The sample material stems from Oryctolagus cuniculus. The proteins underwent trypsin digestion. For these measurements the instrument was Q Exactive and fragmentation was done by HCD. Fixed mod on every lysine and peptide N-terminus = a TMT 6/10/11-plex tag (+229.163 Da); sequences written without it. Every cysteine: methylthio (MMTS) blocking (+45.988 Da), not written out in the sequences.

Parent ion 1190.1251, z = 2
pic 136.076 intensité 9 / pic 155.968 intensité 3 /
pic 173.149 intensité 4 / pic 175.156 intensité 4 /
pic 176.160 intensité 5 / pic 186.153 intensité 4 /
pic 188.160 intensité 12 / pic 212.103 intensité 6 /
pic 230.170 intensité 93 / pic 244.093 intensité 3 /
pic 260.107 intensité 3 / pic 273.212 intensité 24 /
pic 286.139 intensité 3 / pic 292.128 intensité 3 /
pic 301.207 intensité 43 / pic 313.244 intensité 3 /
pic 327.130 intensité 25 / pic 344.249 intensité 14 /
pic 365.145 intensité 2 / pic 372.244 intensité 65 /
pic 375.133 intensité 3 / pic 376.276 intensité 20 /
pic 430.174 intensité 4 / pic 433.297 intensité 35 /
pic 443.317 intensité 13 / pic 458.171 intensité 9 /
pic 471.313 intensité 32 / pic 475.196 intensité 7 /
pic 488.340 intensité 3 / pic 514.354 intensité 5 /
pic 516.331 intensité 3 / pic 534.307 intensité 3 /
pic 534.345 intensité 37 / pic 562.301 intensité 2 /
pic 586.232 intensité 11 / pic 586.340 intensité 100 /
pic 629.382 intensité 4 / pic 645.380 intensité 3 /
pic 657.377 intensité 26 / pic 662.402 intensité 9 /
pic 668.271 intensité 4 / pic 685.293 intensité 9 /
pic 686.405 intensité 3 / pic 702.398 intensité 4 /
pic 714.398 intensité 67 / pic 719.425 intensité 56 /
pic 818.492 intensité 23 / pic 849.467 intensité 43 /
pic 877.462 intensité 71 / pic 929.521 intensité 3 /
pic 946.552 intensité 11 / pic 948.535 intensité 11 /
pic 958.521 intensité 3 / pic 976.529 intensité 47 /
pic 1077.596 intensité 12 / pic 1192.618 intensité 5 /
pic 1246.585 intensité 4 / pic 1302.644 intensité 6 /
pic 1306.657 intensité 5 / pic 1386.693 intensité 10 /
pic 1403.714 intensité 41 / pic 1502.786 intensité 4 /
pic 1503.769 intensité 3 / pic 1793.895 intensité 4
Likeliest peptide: AAVDAGYVPNDMQVGQTGK
Certainty: 99%
Chemical formula: C97[13C]8H169N25[15N]2O33S
Theoretical neutral mass: 2378.2306 Da
Mass error: +2.1 ppm
Backbone bonds with an ion: 18 of 18
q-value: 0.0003
Precursor neutral mass: 2378.236 Da
Order not shown by the fragments: none
Annotation: y1 +K 376.276, y2 +G 433.297, y3 +T 534.345, y4 +Q 662.402, y5 +G 719.425, y6 +V 818.492, y7 +Q 946.552, y8 +M 1077.596, y9 +D 1192.618, y10 +N 1306.657, y11 +P 1403.714, y12 +V 1502.786, y15 +AGY 1793.895, b1 +A 301.207, b2 +A 372.244, b3 +V 471.313, b4 +D 586.340, b5 +A 657.377, b6 +G 714.398, b7 +Y 877.462, b8 +V 976.529, b11 +PND 1302.644, y3-H2O 516.331, y4-NH3 645.380, y5-NH3 702.398, y7-NH3 929.521, y11-NH3 1386.693, b8-H2O 958.521, a1 273.212, a2 344.249, a3 443.317, a5 629.382, a6 686.405, a7 849.467, a8 948.535, internal PN 212.103, internal DAG 244.093, internal MQ 260.107, internal AVD 286.139, internal AGY 292.128, internal PND 327.130, internal DMQ 375.133, internal PNDM 458.171, internal PNDMQ 586.232, internal PNDMQV 685.293, Imm-Y 136.076, intact tag 230.170